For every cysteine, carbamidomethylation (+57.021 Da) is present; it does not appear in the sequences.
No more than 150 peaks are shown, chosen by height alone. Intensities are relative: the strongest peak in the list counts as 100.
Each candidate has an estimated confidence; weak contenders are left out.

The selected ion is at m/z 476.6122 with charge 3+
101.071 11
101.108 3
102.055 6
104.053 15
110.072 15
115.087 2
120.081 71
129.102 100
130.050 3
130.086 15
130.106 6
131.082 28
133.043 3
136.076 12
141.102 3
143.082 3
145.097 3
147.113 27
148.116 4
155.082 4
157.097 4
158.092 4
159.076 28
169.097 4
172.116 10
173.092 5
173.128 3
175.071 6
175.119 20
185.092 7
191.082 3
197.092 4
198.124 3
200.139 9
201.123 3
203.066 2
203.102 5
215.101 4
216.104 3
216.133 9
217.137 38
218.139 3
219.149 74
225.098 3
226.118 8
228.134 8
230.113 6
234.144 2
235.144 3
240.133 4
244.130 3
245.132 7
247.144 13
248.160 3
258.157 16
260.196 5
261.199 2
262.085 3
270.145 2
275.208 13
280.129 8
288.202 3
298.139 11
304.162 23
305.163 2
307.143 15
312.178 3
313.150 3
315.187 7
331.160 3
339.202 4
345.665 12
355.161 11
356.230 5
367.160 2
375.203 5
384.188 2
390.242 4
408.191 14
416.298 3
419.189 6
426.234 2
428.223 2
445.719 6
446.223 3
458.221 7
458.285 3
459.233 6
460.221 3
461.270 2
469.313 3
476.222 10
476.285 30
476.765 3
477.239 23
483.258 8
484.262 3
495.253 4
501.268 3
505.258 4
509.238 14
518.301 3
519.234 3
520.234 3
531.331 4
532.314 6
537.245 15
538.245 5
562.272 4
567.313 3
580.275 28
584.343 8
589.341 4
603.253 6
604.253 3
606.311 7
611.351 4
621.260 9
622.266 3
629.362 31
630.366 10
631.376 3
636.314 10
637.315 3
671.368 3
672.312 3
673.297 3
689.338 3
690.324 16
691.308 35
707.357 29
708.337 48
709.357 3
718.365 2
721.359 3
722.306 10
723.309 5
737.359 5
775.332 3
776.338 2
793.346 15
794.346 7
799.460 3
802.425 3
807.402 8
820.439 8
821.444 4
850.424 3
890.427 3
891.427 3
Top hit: KNILDSKPAAN(+0.98)KK [fairly high]
Molecular formula: C62H110N18O20; Precursor error: +0.3 ppm; Cleavages seen: 9 of 12; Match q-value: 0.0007; Residues the ladder does not order: K1-I3, A10-N11
Matched peaks: {"101.108": "a1", "129.102": "y1-H2O", "130.086": "y1-NH3", "130.106": "y1-H2O iso1", "147.113": "y1", "148.116": "y1 iso1", "226.118": "b2-NH3", "275.208": "y2", "315.187": "y6^2", "339.202": "b3-NH3", "356.230": "b3", "461.270": "y4", "469.313": "b4", "532.314": "y5", "567.313": "b5-NH3", "584.343": "b5", "629.362": "y6", "630.366": "y6 iso1", "671.368": "b6", "799.460": "b7"}

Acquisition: organism=Mus musculus. Sample details: material: whole brain lysate immunoprecipitate; treatment: control IgG IP; extract: gel plug in-gel tryptic digest. The sample was digested using trypsin. Mass spectrometer: Q Exactive Plus.